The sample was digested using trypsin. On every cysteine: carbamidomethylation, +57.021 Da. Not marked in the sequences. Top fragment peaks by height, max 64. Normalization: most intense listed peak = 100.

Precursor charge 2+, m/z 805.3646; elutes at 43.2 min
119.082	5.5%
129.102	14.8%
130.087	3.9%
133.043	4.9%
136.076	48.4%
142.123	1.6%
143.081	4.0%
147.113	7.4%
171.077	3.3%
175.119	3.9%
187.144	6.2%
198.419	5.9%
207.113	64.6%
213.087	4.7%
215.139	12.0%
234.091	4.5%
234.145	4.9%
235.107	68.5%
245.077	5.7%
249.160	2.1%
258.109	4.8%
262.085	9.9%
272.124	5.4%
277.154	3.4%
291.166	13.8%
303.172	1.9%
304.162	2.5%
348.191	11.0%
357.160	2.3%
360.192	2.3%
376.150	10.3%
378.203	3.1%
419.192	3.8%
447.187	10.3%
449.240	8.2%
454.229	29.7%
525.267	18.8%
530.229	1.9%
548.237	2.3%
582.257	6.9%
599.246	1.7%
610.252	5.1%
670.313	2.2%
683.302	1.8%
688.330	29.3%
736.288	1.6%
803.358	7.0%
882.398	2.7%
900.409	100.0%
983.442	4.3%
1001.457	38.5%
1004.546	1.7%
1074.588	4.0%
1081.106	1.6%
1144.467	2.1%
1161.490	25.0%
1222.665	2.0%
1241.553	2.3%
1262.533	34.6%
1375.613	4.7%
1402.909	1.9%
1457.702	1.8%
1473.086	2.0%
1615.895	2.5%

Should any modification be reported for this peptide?
No, there is none to report.

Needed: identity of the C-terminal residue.
Lysine, written K.

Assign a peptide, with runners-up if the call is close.
AYLTCTPDYAYGSK [99%]

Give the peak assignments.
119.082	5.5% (?)
129.102	14.8% (y1-H2O)
130.087	3.9% (y1-NH3)
133.043	4.9% (C(cam) immonium)
136.076	48.4% (Y immonium)
142.123	1.6% (?)
143.081	4.0% (?)
147.113	7.4% (y1)
171.077	3.3% (?)
175.119	3.9% (?)
187.144	6.2% (int(LT-CO))
198.419	5.9% (?)
207.113	64.6% (a2)
213.087	4.7% (int(PD))
215.139	12.0% (int(LT))
234.091	4.5% (int(TC-CO))
234.145	4.9% (y2)
235.107	68.5% (b2)
245.077	5.7% (?)
249.160	2.1% (int(YL-CO))
258.109	4.8% (?)
262.085	9.9% (int(TC))
272.124	5.4% (?)
277.154	3.4% (int(YL))
291.166	13.8% (y3)
303.172	1.9% (?)
304.162	2.5% (?)
348.191	11.0% (b3)
357.160	2.3% (?)
360.192	2.3% (int(YLT-H2O))
376.150	10.3% (int(PDY))
378.203	3.1% (int(YLT))
419.192	3.8% (?)
447.187	10.3% (int(PDYA))
449.240	8.2% (b4)
454.229	29.7% (y4)
525.267	18.8% (y5)
530.229	1.9% (?)
548.237	2.3% (?)
582.257	6.9% (?)
599.246	1.7% (?)
610.252	5.1% (int(PDYAY))
670.313	2.2% (y6-H2O)
683.302	1.8% (?)
688.330	29.3% (y6)
736.288	1.6% (?)
803.358	7.0% (y7)
882.398	2.7% (y8-H2O)
900.409	100.0% (y8)
983.442	4.3% (y9-H2O)
1001.457	38.5% (y9)
1004.546	1.7% (?)
1074.588	4.0% (?)
1081.106	1.6% (?)
1144.467	2.1% (y10-NH3)
1161.490	25.0% (y10)
1222.665	2.0% (?)
1241.553	2.3% (?)
1262.533	34.6% (y11)
1375.613	4.7% (y12)
1402.909	1.9% (?)
1457.702	1.8% (?)
1473.086	2.0% (?)
1615.895	2.5% (?)

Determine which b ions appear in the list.
b2, b3 and b4.

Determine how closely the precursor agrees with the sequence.
Using the theoretical m/z of 805.3638, one obtains an error of +1.0 ppm.

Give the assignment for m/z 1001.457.
m/z 1001.457 = y9; the last 9 residues (TPDYAYGSK), charge 1+.

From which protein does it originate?
peptidylprolyl isomerase (Q8MTB4), residues 73 to 86.